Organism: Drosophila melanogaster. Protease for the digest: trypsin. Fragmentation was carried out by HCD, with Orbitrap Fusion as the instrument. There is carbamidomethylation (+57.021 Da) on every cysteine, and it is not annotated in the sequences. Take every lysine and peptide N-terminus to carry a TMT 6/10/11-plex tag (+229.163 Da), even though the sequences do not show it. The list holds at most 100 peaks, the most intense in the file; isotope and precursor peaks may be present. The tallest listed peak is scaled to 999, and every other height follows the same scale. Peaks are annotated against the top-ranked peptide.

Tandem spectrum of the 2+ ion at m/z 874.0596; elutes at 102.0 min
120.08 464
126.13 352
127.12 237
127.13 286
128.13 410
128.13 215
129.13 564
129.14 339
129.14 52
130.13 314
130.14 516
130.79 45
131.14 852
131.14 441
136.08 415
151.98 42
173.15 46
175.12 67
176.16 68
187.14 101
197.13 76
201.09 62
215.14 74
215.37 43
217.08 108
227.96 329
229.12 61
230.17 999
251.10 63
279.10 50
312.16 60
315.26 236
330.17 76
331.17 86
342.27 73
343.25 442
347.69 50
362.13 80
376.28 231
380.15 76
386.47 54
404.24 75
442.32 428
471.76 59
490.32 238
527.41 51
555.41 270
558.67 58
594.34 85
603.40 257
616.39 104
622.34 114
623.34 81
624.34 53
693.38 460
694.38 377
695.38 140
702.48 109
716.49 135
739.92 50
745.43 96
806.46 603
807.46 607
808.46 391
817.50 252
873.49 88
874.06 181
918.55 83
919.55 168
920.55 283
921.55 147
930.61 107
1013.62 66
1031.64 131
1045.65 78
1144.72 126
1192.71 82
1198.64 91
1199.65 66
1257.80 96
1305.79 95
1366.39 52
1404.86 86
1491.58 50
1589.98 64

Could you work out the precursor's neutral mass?
In daltons, 1746.105, from (m/z − 1.00728) × 2.

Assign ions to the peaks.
{"120.08": "Imm-F", "126.13": "tag reporter", "127.12": "tag reporter", "127.13": "tag reporter", "128.13": "tag reporter", "128.13": "tag reporter", "129.13": "tag reporter", "129.14": "tag reporter", "129.14": "tag reporter", "130.13": "tag reporter", "130.14": "tag reporter", "131.14": "tag reporter", "131.14": "tag reporter", "230.17": "cleaved tag", "312.16": "internal-DTL-H2O", "315.26": "a1", "330.17": "internal-DTL", "343.25": "b1", "376.28": "y1", "442.32": "b2", "490.32": "y2", "527.41": "a3", "555.41": "b3", "603.40": "y3", "702.48": "b4", "716.49": "y4", "817.50": "b5", "874.06": "precursor++", "918.55": "b6", "930.61": "y6", "1013.62": "b7-H2O", "1031.64": "b7", "1045.65": "y7", "1144.72": "b8", "1192.71": "y8", "1257.80": "b9", "1305.79": "y9", "1404.86": "y10"}

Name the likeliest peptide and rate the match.
IVLFDTLLLNK, fairly high; alternatively IVIFDTLLLNK, very low

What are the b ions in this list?
b1, b2, b3, b4, b5, b6, b7, b8 and b9.